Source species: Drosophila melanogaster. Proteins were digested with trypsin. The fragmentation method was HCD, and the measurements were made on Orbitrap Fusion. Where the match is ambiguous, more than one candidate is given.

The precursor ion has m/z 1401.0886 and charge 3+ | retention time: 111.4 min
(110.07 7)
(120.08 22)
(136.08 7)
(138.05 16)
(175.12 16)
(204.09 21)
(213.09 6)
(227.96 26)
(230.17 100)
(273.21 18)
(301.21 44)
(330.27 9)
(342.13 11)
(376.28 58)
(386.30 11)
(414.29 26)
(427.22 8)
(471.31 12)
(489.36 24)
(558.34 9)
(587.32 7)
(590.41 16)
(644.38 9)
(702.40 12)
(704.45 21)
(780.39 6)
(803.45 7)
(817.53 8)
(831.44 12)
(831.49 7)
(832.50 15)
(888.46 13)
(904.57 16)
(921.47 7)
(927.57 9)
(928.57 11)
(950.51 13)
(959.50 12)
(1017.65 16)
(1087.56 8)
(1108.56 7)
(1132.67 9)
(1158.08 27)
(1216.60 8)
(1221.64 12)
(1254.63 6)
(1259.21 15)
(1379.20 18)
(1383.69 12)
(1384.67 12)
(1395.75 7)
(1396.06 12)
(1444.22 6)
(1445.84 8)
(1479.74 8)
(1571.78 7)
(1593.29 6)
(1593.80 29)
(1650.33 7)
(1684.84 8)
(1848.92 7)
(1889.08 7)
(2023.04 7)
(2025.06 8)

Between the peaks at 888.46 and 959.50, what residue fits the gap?
Spacing 71.04 -> alanine (A), residue mass 71.04.

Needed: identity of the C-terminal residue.
Lysine (K).

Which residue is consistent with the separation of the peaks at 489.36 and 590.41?
The residue mass of threonine (T) is 101.05, which matches the gap of 101.05.

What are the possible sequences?
[+229.1629]-AIGSGSEGAQQNLQDLFRPDLTLDEAIDISLNTLK[+229.1629], 0.99

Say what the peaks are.
230.17 -> tag ion; 376.28 -> y1; 301.21 -> b1; 414.29 -> b2; 489.36 -> y2; 120.08 -> imm F; 704.45 -> y4; 273.21 -> a1; 904.57 -> y6; 1017.65 -> y7; 590.41 -> y3; 888.46 -> b8; 831.44 -> b7; 471.31 -> b3; 959.50 -> b9; 702.40 -> b6; 386.30 -> a2; 1132.67 -> y8; 558.34 -> b4; 1445.84 -> y11; 817.53 -> y5; 427.22 -> internal PDLT; 1087.56 -> b10; 803.45 -> a7; 213.09 -> internal PD

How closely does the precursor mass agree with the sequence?
Computed m/z 1401.0846, giving +2.9 ppm error.